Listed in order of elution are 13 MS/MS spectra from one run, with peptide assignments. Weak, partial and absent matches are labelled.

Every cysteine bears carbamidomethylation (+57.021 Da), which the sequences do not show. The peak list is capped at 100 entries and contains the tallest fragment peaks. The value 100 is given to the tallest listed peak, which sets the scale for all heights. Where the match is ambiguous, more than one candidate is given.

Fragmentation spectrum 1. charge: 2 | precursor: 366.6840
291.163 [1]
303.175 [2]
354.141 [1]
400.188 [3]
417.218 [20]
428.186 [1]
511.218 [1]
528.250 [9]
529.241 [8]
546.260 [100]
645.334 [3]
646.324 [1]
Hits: {"SVENAGR": "almost certain, 99%"}
Calculated mass: 731.3562 Da | Bonds covered: 4 of 6 | Measured neutral mass: 731.353 Da
Interpreted peaks:
y(3): 303.175
y(4)-NH3: 400.188
y(4): 417.218
y(5)-H2O: 528.250
y(5)-NH3: 529.241
y(5): 546.260
y(6): 645.334

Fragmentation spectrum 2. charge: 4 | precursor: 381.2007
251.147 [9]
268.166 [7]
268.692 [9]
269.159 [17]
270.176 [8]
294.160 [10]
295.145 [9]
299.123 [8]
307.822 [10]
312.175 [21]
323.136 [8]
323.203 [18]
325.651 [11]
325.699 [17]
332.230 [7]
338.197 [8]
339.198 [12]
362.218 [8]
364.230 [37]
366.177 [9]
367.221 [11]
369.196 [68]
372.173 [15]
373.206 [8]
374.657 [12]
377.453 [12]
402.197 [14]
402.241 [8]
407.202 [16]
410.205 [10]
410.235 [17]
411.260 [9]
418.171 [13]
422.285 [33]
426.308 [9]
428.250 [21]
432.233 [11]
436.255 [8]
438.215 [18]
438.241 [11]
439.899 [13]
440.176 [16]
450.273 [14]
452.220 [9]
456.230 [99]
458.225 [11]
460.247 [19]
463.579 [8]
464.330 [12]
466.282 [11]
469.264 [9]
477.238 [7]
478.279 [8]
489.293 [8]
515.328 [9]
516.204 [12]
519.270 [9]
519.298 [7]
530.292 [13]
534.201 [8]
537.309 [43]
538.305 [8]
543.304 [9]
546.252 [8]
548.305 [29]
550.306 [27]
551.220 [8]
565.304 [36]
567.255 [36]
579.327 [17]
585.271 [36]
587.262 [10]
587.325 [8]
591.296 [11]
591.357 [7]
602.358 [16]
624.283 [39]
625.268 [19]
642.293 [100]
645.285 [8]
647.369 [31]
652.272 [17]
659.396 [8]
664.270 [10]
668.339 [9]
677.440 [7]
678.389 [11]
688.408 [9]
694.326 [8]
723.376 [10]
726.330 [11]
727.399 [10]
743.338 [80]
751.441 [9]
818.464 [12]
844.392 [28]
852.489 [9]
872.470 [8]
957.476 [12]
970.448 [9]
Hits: {"DAKLHITTGESGHR": "almost certain, 99%"}
Calculated mass: 1520.7696 Da | Bonds covered: 9 of 13 | Measured neutral mass: 1520.774 Da
Interpreted peaks:
LH internal: 251.147
y(2)-NH3: 295.145
y(2): 312.175
LHI internal: 364.230
y(3): 369.196
y(7)++: 372.173
ITTG internal: 373.206
b(4)-H2O: 410.235
b(4): 428.250
b(8)-NH3++: 432.233
y(4)-H2O: 438.215
y(4): 456.230
b(9)-H2O++: 460.247
b(9)++: 469.264
a(5): 537.309
b(5): 565.304
y(5)-H2O: 567.255
y(5): 585.271
y(6)-H2O: 624.283
y(6)-NH3: 625.268
y(6): 642.293
b(6): 678.389
y(7): 743.338
y(8): 844.392
y(9): 957.476

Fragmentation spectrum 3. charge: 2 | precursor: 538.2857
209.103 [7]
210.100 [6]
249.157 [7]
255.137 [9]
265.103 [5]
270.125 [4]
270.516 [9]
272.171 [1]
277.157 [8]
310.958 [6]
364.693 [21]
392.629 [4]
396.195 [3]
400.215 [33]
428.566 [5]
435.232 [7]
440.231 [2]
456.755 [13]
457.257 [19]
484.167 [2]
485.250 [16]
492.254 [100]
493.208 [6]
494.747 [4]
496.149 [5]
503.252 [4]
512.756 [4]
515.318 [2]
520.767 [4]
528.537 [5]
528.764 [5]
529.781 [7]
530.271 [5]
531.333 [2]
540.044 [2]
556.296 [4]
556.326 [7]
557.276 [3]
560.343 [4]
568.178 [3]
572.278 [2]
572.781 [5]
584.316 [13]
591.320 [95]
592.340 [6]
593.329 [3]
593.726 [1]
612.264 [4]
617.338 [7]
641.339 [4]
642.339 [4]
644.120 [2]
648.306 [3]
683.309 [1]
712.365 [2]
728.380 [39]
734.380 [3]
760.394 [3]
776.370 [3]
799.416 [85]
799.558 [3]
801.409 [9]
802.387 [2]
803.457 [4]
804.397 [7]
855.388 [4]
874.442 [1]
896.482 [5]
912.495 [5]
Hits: {"YLAHVGYPR": "almost certain, 99%"}
Calculated mass: 1074.5611 Da | Bonds covered: 7 of 8 | Measured neutral mass: 1074.557 Da
Interpreted peaks:
AH internal: 209.103
a(2): 249.157
y(2): 272.171
b(2): 277.157
y(6)++: 364.693
y(7)++: 400.215
y(3): 435.232
y(8)++: 456.755
b(4): 485.250
y(4): 492.254
b(5): 584.316
y(5): 591.320
b(6): 641.339
y(6): 728.380
y(7): 799.416
b(7): 804.397
y(8): 912.495

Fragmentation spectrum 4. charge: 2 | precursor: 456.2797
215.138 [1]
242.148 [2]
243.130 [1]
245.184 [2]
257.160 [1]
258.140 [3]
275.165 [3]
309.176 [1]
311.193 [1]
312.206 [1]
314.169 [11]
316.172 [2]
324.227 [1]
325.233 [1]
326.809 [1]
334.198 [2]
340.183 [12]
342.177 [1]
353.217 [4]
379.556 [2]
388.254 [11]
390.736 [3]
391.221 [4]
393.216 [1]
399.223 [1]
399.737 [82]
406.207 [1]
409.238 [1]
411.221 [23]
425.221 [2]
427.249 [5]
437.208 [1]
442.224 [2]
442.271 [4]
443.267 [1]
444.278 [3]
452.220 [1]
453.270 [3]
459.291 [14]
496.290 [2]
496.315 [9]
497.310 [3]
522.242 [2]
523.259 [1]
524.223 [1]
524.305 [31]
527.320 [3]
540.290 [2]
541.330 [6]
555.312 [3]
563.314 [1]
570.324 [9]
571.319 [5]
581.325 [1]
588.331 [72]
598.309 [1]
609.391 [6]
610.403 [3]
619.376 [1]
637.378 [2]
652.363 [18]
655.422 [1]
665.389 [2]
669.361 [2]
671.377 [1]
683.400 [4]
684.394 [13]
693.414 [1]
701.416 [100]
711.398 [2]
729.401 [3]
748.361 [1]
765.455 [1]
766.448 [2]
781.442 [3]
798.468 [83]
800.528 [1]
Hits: {"LPLEALQK": "almost certain, 99%"}
Calculated mass: 910.5488 Da | Bonds covered: 6 of 7 | Measured neutral mass: 910.545 Da
Interpreted peaks:
LQ internal: 242.148
y(2)-H2O: 257.160
y(2)-NH3: 258.140
LEA internal: 314.169
b(3): 324.227
PLE internal: 340.183
y(3): 388.254
y(7)-H2O++: 390.736
y(7)-NH3++: 391.221
y(7)++: 399.737
PLEA internal: 411.221
EALQ internal: 442.224
b(4): 453.270
y(4): 459.291
a(5): 496.315
b(5): 524.305
y(5)-H2O: 570.324
y(5): 588.331
b(6)-H2O: 619.376
PLEALQ internal: 652.363
y(6)-H2O: 683.400
y(6)-NH3: 684.394
y(6): 701.416
b(7): 765.455
y(7)-NH3: 781.442
y(7): 798.468

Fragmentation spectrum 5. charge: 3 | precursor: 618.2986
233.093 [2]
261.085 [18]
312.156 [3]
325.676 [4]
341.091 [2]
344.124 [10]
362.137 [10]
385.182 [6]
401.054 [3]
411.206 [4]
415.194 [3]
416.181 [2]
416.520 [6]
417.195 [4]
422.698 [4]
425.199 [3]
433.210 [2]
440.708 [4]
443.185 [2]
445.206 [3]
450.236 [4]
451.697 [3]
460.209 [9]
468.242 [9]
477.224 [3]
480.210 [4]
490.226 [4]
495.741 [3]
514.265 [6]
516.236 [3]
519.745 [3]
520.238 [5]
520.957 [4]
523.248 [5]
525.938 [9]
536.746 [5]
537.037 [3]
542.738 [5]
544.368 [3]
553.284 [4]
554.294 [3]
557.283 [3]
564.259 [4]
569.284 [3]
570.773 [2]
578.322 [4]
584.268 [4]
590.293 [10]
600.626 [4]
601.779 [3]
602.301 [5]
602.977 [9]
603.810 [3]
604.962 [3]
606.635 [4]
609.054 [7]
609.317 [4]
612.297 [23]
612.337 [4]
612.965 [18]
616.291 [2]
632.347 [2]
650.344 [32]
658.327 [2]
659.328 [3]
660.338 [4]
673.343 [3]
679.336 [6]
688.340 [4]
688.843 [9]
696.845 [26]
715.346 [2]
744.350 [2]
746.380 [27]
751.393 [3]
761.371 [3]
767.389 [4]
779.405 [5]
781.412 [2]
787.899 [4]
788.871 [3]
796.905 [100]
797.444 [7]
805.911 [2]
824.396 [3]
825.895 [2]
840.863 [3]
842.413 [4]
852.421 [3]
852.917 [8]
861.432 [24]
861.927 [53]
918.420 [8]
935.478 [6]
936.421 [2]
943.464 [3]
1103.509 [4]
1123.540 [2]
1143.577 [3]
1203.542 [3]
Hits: {"METVWRDPSTPTYAAK": "almost certain, 99%"}
Calculated mass: 1851.8825 Da | Bonds covered: 8 of 15 | Measured neutral mass: 1851.874 Da
Interpreted peaks:
a(2): 233.093
y(6)++: 325.676
b(3)-H2O: 344.124
b(3): 362.137
y(8)-NH3++: 411.206
y(9)++: 468.242
b(9)-H2O++: 542.738
VWRD internal: 557.283
y(11)++: 603.810
parent-H2O+++: 612.297
y(6): 650.344
y(12)-NH3++: 688.340
y(12)++: 696.845
y(13)++: 746.380
y(7): 751.393
y(14)-H2O++: 787.899
y(14)++: 796.905
y(15)-H2O++: 852.421
y(15)-NH3++: 852.917
y(15)++: 861.432
b(7): 918.420
y(9): 935.478
b(10): 1203.542

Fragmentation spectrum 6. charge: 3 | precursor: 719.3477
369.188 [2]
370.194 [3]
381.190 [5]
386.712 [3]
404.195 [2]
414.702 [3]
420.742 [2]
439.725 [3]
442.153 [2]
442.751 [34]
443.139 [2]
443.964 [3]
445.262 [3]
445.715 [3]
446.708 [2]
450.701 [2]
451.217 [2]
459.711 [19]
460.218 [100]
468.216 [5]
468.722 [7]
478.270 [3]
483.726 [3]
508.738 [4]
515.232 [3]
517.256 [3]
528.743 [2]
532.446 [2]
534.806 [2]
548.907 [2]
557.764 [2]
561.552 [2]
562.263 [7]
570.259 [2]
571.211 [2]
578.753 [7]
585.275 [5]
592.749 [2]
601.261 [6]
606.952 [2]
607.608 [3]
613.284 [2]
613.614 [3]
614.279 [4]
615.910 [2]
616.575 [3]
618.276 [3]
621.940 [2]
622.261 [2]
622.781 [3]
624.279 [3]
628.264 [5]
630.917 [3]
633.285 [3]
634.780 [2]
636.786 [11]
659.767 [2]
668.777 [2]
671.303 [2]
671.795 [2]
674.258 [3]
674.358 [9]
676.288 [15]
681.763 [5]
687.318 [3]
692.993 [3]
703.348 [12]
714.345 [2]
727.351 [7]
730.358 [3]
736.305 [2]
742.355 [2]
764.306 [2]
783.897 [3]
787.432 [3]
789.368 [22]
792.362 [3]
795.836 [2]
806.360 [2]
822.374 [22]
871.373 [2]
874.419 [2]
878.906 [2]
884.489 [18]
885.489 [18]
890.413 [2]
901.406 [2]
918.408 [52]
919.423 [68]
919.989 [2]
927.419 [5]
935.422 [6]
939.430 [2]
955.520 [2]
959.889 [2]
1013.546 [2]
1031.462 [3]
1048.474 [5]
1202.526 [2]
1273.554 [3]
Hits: {"GRDFNLPDNDGAPIGNVGATR": "highly likely, 90%"}
Calculated mass: 2155.0406 Da | Bonds covered: 7 of 20 | Measured neutral mass: 2155.021 Da
Interpreted peaks:
y(9)++: 442.751
y(10)++: 478.270
b(9)++: 515.232
b(11)-NH3++: 592.749
b(11)++: 601.261
b(12)-NH3++: 628.264
b(12)++: 636.786
y(7): 674.358
b(13)-H2O++: 676.288
b(6): 703.348
y(15)++: 727.351
y(16)++: 783.897
y(8): 787.432
y(9): 884.489
y(9) iso1: 885.489
y(10): 955.520

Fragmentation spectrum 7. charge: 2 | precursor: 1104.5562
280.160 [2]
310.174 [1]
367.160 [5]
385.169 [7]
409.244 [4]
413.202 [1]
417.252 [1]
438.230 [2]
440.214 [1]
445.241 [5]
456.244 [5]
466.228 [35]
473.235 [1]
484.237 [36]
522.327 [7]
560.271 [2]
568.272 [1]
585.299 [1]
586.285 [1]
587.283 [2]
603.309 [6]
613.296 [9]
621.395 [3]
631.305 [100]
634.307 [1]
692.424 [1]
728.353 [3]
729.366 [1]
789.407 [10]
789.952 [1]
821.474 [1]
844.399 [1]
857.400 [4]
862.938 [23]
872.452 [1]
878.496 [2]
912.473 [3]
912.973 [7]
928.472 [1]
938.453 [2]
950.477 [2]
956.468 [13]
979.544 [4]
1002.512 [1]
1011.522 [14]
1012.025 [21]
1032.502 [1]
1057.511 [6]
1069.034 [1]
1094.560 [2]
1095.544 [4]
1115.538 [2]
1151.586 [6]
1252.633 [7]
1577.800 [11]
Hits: {"ADPTVFPEVTGDTGEAVIVYK": "almost certain, 99%"}
Calculated mass: 2207.0998 Da | Bonds covered: 18 of 20 | Measured neutral mass: 2207.098 Da
Interpreted peaks:
y(2): 310.174
b(4)-H2O: 367.160
b(4): 385.169
y(3): 409.244
DPTV internal: 413.202
PTVF internal: 445.241
a(5): 456.244
b(5)-H2O: 466.228
VFPE internal: 473.235
b(5): 484.237
y(4): 522.327
a(6): 603.309
b(6)-H2O: 613.296
y(5): 621.395
b(6): 631.305
y(6): 692.424
b(7): 728.353
y(15)++: 789.407
y(7): 821.474
b(8): 857.400
y(16)++: 862.938
y(8): 878.496
y(17)++: 912.473
a(9): 928.472
b(9)-H2O: 938.453
b(9): 956.468
y(9): 979.544
y(19)-H2O++: 1002.512
y(19)++: 1011.522
y(19)++ iso1: 1012.025
b(10): 1057.511
y(20)++: 1069.034
y(10): 1094.560
parent-H2O++: 1095.544
y(11): 1151.586
y(12): 1252.633
y(15): 1577.800

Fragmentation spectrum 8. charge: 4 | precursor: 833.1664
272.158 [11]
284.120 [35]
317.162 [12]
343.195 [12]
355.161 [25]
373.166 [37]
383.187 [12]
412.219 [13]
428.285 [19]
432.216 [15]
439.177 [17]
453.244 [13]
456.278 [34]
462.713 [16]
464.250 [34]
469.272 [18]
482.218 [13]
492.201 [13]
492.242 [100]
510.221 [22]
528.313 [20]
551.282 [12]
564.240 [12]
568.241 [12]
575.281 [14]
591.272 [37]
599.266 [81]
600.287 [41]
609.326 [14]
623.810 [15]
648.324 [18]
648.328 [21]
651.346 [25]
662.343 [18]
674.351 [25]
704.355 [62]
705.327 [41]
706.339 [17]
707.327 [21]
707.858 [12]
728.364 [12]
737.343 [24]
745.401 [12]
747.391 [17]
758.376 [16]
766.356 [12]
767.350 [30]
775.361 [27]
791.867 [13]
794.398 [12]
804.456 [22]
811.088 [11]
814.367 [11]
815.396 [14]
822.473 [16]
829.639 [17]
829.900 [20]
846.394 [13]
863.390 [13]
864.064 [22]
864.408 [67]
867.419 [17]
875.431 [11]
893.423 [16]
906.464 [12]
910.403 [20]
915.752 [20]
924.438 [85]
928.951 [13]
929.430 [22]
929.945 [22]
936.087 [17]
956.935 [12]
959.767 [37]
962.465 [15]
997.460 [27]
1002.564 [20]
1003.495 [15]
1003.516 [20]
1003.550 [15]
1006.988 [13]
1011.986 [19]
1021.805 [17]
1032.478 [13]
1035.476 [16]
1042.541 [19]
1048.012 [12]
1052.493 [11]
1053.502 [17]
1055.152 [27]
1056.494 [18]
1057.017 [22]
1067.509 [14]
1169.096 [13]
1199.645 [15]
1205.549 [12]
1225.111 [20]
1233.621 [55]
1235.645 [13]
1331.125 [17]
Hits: {"QGLGLIGSLYGASTPEGKPGEAPVGEPPAPEPDAA": "highly likely, 90%"}
Calculated mass: 3328.6463 Da | Bonds covered: 10 of 34 | Measured neutral mass: 3328.636 Da
Interpreted peaks:
PEG internal: 284.120
y(4)-H2O: 355.161
y(4): 373.166
PEGK internal: 412.219
PEPD internal: 439.177
b(5): 469.272
PPAPE internal: 492.242
PGEAPV internal: 551.282
y(6): 599.266
y(8): 767.350
b(9)-NH3: 822.473
y(9)-H2O: 846.394
y(9): 864.408
y(19)++: 893.423
y(21)-H2O++: 997.460
b(10): 1002.564
y(11)-H2O: 1032.478
b(22)++: 1042.541
y(22)-H2O++: 1048.012
y(22)++: 1057.017
b(25)++: 1169.096
b(13)-H2O: 1199.645
b(26)-NH3++: 1225.111
b(26)++: 1233.621

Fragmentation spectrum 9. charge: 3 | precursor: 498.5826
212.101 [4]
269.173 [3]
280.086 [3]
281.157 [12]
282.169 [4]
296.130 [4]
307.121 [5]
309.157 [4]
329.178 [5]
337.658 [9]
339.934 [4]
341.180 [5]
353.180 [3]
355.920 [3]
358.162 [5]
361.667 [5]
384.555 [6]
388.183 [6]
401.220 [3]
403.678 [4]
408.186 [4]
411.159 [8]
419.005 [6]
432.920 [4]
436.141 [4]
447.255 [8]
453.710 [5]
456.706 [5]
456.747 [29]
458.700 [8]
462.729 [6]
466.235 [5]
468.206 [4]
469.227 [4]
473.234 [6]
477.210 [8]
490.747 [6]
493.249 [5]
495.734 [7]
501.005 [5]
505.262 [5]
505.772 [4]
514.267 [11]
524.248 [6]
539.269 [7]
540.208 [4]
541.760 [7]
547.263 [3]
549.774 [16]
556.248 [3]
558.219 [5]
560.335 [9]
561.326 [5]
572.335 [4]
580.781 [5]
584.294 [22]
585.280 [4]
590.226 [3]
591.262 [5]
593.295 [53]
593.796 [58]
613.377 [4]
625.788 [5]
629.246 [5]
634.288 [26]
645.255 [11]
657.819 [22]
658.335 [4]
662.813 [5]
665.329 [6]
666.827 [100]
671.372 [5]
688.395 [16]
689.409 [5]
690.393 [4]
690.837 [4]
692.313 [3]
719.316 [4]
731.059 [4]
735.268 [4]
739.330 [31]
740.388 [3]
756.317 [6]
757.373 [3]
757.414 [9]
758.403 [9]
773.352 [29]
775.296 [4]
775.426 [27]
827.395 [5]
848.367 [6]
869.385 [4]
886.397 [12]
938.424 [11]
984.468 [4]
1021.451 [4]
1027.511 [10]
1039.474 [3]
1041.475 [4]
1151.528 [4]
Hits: {"LIDLEHPEAWDR": "highly likely, 90%"}
Calculated mass: 1492.7310 Da | Bonds covered: 5 of 11 | Measured neutral mass: 1492.726 Da
Interpreted peaks:
y(4): 547.263
b(10)-H2O++: 593.796
y(10)-NH3++: 625.788
y(10)++: 634.288
y(11)++: 690.837
y(6)-NH3: 756.317
y(6): 773.352
y(8)-H2O: 1021.451
y(8): 1039.474

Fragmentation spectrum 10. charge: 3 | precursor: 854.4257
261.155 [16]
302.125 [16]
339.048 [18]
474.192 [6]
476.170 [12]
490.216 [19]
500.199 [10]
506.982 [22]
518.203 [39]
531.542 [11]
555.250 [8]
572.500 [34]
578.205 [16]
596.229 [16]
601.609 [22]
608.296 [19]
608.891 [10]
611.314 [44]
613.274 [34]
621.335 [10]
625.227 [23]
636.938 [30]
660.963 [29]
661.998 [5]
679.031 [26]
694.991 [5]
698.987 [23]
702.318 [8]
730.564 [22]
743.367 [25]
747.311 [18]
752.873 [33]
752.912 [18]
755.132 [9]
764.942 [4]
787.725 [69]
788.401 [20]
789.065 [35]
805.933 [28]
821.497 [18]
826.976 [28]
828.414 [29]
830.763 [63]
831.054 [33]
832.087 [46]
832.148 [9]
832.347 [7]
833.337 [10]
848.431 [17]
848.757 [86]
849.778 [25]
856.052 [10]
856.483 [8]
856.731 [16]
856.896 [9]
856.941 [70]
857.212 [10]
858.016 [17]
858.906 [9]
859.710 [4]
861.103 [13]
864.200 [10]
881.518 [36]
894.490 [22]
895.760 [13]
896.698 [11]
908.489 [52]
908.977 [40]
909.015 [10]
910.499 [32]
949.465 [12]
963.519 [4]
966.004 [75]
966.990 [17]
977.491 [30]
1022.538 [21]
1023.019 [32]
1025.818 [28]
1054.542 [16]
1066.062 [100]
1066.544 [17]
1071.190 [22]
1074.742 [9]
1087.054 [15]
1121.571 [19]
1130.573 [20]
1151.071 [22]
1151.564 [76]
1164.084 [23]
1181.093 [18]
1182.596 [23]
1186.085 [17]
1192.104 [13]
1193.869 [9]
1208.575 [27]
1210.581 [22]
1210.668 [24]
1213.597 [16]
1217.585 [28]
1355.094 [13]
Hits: {"AETESIDPEKLRDQLLDAFENK": "highly likely, 90%"}
Calculated mass: 2560.2657 Da | Bonds covered: 9 of 21 | Measured neutral mass: 2560.255 Da
Interpreted peaks:
y(2): 261.155
a(5): 490.216
b(5)-H2O: 500.199
b(5): 518.203
y(5): 608.296
b(6)-H2O: 613.274
parent-H2O+++: 848.431
parent-NH3+++: 848.757
y(15)++: 908.489
y(16)++: 966.004
b(17)++: 977.491
y(17)++: 1022.538
y(18)++: 1066.062
y(19)-H2O++: 1121.571
y(19)++: 1130.573
b(20)++: 1151.071
y(20)++: 1181.093
b(11): 1213.597

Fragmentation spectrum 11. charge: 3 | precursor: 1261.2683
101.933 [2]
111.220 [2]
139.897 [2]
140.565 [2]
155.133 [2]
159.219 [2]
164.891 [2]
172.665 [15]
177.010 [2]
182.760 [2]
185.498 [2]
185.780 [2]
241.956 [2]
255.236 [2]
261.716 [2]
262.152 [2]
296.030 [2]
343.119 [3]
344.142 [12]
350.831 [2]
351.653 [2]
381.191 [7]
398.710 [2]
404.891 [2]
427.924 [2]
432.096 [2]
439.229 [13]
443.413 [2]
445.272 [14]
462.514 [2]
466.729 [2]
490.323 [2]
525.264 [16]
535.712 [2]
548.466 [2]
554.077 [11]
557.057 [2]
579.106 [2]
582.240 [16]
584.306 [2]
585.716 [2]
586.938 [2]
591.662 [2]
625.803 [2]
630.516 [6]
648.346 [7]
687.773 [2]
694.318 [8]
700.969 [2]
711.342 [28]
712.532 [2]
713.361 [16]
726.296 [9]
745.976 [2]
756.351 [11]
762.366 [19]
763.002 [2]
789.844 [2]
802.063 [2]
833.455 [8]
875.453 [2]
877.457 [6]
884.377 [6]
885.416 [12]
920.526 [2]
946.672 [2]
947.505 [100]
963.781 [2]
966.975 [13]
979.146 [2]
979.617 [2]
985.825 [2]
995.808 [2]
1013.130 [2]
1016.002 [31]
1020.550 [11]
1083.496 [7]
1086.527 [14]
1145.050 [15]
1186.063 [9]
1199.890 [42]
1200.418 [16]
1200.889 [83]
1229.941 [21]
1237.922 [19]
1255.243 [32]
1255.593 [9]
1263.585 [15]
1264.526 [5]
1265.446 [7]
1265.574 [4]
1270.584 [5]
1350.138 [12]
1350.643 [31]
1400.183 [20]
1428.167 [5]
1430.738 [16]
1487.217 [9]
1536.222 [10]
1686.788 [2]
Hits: {"ALPENWTDGVGQQVDAAFLNQLGSEHNAMQDALGGK": "about even, 60%", "another sequence or form": "about even, 40%"}
Measured neutral mass: 3780.783 Da
Interpreted peaks:
y(5): 445.272
b(5): 525.264
b(6)-NH3: 694.318
b(6): 711.342
y(17)++: 885.416
b(10): 1083.496
y(21)++: 1086.527
y(34)+++: 1199.890
parent-H2O+++: 1255.243
parent-NH3+++: 1255.593
y(12): 1270.584
y(26)++: 1350.138
y(26)++ iso1: 1350.643
y(28)++: 1428.167
y(30)++: 1536.222

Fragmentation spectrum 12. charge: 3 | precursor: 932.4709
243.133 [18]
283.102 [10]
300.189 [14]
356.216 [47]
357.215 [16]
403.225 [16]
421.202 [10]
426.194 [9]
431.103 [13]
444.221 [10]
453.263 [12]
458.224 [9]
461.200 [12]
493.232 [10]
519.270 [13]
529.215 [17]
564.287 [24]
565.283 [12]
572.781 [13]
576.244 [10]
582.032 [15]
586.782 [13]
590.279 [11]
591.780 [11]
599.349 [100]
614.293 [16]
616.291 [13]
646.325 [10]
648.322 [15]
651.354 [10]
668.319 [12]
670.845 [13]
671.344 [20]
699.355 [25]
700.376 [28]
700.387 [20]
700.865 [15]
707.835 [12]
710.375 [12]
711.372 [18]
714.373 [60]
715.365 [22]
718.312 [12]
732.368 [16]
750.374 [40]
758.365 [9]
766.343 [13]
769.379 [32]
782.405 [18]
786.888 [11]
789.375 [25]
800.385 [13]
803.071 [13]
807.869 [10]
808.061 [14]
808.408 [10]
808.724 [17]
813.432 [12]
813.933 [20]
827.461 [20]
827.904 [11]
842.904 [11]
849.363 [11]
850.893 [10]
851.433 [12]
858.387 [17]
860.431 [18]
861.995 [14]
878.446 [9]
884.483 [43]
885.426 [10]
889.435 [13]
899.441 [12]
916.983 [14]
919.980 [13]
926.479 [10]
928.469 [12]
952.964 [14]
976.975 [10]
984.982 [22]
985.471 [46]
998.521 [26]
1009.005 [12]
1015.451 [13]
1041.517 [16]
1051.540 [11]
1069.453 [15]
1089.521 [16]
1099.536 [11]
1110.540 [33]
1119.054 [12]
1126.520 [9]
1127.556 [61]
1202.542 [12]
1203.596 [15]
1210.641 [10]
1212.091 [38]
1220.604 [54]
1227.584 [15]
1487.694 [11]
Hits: {"ELIPAGEALM(+15.99)EGLGTGIENGLDPVLDR": "almost certain, 99%"}
Calculated mass: 2794.4059 Da | Bonds covered: 14 of 26 | Measured neutral mass: 2794.391 Da
Interpreted peaks:
b(2): 243.133
b(3): 356.216
y(3): 403.225
PAGEA internal: 426.194
b(4): 453.263
y(10)++: 564.287
y(5): 599.349
b(7): 710.375
y(6): 714.373
y(16)++: 813.432
y(16)++ iso1: 813.933
y(7): 827.461
y(8): 884.483
parent-H2O+++: 926.479
y(9): 998.521
b(10): 1041.517
y(21)-NH3++: 1099.536
y(10)-NH3: 1110.540
y(10): 1127.556
y(24)-NH3++: 1212.091
y(24)++: 1220.604
b(12): 1227.584

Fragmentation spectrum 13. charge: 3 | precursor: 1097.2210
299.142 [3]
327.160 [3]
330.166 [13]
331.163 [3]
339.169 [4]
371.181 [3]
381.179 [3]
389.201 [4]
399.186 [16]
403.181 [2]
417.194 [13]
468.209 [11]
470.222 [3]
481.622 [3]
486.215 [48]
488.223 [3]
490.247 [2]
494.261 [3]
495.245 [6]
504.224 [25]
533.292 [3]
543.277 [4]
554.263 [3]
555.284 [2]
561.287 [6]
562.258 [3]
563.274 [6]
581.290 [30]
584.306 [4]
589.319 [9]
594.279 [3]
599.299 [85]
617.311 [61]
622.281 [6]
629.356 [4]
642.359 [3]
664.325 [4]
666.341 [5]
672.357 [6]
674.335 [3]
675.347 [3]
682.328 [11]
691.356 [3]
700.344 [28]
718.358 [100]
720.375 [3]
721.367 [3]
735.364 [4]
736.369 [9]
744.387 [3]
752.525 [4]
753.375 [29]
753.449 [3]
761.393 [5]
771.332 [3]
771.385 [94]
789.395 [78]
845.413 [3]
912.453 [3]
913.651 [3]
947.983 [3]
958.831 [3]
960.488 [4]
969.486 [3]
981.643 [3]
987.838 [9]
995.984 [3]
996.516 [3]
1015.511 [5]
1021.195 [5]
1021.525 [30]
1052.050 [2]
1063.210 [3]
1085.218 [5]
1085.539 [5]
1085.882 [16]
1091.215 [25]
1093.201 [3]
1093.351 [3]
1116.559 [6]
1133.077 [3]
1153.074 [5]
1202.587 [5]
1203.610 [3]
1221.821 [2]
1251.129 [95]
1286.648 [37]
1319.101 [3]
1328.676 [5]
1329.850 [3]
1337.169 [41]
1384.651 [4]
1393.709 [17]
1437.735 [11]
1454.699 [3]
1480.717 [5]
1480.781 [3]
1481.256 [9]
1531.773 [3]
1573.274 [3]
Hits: {"DLTSSLTAPTAELASGSSLLGDDVKDQLDELK": "highly likely, 90%"}
Calculated mass: 3288.6460 Da | Bonds covered: 12 of 31 | Measured neutral mass: 3288.641 Da
Interpreted peaks:
b(3): 330.166
a(4): 389.201
b(4)-H2O: 399.186
b(4): 417.194
b(5)-H2O: 486.215
b(5): 504.224
a(6): 589.319
b(6)-H2O: 599.299
b(6): 617.311
b(7)-H2O: 700.344
b(7): 718.358
y(13)-H2O++: 735.364
y(13)++: 744.387
b(8)-H2O: 771.385
b(8): 789.395
b(10)-H2O: 969.486
y(20)++: 1052.050
parent-H2O+++: 1091.215
y(21)++: 1116.559
y(23)++: 1202.587
y(24)++: 1251.129
y(25)++: 1286.648
y(26)-NH3++: 1328.676
b(27)++: 1337.169
b(28)++: 1393.709

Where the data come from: Sample species: Mycobacterium phage Bxb1. Highly purified mycobacteriophage Bxb1 particles were digested to identify the proteins associated with the phage particle. A single run of purified phage particles was analysed. Pelleted phage particles lysed in 5% SDS/TEAB, S-trap trypsin digestion, desalting; nanoElute 2 with Aurora C18 column, 60 min gradient, timsTOF Pro 2 DDA-PASEF. Sample details: material: purified phage particles; extract: SDS lysate, S-trap tryptic digest. The digest was prepared with trypsin. The instrument used was timsTOF Pro 2.